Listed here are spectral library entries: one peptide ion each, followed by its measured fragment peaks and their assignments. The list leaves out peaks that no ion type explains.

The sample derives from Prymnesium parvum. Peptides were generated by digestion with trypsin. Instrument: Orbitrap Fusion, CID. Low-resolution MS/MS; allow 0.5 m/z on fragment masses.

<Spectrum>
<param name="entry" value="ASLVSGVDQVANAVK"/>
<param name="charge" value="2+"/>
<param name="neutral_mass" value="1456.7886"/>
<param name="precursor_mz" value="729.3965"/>
<productMz>1311.84 1294.66 1087.65 1070.60 1027.66 1010.58 1000.68 999.56 956.45 943.51 939.46 844.44 614.37 601.36 596.33 515.26 502.32 497.35 458.25 440.15 432.26 431.26 371.25 343.29 317.20 272.10 254.15 246.19</productMz>
<rel_int>0.140 0.206 0.998 0.167 0.294 0.160 0.686 0.283 0.260 0.260 0.161 1.000 0.505 0.312 0.406 0.247 0.977 0.239 0.499 0.167 0.402 1.000 0.516 0.332 0.226 0.253 0.430 0.179</rel_int>
<annotation>"b14" "b14-NH3" "y11" "y11-NH3" "b11" "b11-NH3" "y10" "a11" "b10" "y9" "b10-NH3" "y8" "b7" "y6" "b7-H2O" "b6" "y5" "b6-H2O" "b5" "b5-H2O" "y4 isotope" "y4" "b4" "a4" "y3" "b3" "b3-H2O" "y2"</annotation>
</Spectrum>
Certainty: 99%

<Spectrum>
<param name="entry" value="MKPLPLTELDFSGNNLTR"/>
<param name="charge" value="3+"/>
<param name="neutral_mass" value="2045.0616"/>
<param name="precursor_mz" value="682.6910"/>
<productMz>1138.56 1023.56 908.48 894.46 886.43 789.25 761.48 744.40 675.27 674.40 662.36 643.32 618.29 617.32 569.76 503.28 470.29 389.24 339.21 276.19 260.05</productMz>
<rel_int>0.071 0.202 0.270 0.271 0.256 0.183 0.474 0.071 0.352 1.000 0.062 0.072 0.055 0.110 0.214 0.104 0.096 0.089 0.078 0.204 0.115</rel_int>
<annotation>"b10" "b9 or y9" "y8" "y16^2+" "b16^2+" "y14^2+" "y7" "y7-NH3" "y6 isotope" "y6" "b6-H2O" "b11^2+" "y5 isotope" "y5" "b10^2+" "y4" "b4" "y3" "b3-H2O" "y2" "b2"</annotation>
</Spectrum>
Certainty: 99%